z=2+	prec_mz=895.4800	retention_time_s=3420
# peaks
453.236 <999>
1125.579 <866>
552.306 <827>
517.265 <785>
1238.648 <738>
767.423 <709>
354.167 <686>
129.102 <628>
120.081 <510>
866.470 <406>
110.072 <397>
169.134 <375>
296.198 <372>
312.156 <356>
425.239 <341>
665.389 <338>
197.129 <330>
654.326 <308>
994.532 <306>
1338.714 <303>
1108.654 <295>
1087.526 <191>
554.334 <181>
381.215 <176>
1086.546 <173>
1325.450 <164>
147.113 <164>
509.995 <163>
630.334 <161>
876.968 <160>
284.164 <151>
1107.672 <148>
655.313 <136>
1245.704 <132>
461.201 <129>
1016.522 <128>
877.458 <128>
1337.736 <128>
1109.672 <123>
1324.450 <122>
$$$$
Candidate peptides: {"[Acetyl]-VDPVVIMQVIHPDGTK": 0.99}
PTMs: acetylation on the N-terminus; Molecular formula: C80H132N20O24S; Precursor mass error: +0.6 ppm; Matched intensity: 73%; Source protein: NAD-capped RNA hydrolase NUDT12 (NUDT12, Q9BQG2); Position in protein: 321-336; Protein's organism: Homo sapiens; Neutral mass: 1788.945 Da; Residues the ladder does not order: V1-D2, V9-I10, P12-T15
Peaks accounted for: b(4) = 453.236; y(10) = 1125.579; b(5) = 552.306; y(5) = 517.265; y(11) = 1238.648; y(14)^2 = 767.423; b(3) = 354.167; y(1)-18 = 129.102; y(8) = 866.470; imm H = 110.072; internal-PV-28 = 169.134; internal-PVV = 296.198; internal-DPV = 312.156; a(4) = 425.239; b(6) = 665.389; internal-PV = 197.129; y(6) = 654.326; y(9) = 994.532; y(1) = 147.113; y(12) = 1337.736

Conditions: The sample under study is from Homo sapiens. The protein sample was treated with trypsin for digestion. Which fragmentation method? HCD.